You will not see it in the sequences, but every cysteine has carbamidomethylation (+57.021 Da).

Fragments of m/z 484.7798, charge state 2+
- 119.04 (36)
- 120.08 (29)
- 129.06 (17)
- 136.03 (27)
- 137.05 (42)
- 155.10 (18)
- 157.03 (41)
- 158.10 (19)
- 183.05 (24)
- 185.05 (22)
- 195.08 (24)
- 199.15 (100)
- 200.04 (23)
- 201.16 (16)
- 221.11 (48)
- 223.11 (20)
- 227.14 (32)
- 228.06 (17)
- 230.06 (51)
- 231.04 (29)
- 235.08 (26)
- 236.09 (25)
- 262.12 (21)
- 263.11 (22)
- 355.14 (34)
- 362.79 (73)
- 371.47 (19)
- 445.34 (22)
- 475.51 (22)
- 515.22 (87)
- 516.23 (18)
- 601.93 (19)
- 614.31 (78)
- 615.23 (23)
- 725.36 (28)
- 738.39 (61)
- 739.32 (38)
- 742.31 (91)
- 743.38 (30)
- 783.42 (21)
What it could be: {"IIQVGARPD": "very high"}
Mass error: -0.0 ppm; Bond coverage: 5 of 8; Organism: Saccharomyces cerevisiae; Precursor neutral mass: 967.545 Da
Interpreted peaks: 199.15 (a(2)); 742.31 (y(7)); 515.22 (y(5)); 614.31 (y(6)); 738.39 (b(7)); 230.06 (y(4)^2+); 355.14 (b(3)); 227.14 (b(2)); 743.38 (y(7) isotope); 231.04 (y(2)); 615.23 (y(6) isotope); 516.23 (y(5) isotope)

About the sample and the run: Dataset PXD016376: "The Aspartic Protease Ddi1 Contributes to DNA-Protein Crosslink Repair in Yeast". Biological source: Saccharomyces cerevisiae. Protease used: trypsin. Acquisition details: instrument Orbitrap Fusion, fragmentation HCD. Expect fragment mass errors of up to 0.5 m/z.